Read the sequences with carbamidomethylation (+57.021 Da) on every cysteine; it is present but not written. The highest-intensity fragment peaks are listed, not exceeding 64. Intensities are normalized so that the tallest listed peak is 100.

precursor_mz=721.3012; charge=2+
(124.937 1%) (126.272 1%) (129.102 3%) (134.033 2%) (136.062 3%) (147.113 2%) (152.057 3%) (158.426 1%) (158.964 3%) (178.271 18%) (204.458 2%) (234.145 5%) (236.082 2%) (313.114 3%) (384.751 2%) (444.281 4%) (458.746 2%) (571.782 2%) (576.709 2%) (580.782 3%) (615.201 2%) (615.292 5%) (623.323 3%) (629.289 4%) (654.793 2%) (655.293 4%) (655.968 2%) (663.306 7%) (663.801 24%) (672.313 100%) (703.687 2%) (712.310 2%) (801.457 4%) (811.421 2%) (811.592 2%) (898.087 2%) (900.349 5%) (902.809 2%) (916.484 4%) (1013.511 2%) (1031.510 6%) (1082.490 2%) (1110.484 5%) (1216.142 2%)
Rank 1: NS[Phospho]EDDSNRPISK - 99%
Elemental formula: C53H89N18O27P; Calculated monoisotopic mass: 1440.5882 Da; Error: -0.3 ppm; Share of listed intensity explained: 59%; Observed mass: 1440.588 Da
Interpreted peaks: 147.113 is y(1), 234.145 is y(2), 444.281 is y(4), 801.457 is y(7), 916.484 is y(8), 458.746 is y(8)^2+, 1031.510 is y(9), 580.782 is y(10)^2+, 129.102 is y(1)-H2O, 571.782 is y(10)-H2O^2+, 615.292 is y(11)-H3PO4^2+, 313.114 is b(3)-H3PO4, 900.349 is b(8)-H3PO4, 1110.484 is b(10)-H3PO4, 672.313 is prec-H3PO4^2+

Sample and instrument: Species listed for the study: Saccharomyces cerevisiae and Homo sapiens. Sample details: extract: phosphopeptides (Fe(III)-IMAC enrichment). What were the spectra measured on? Orbitrap Fusion Lumos.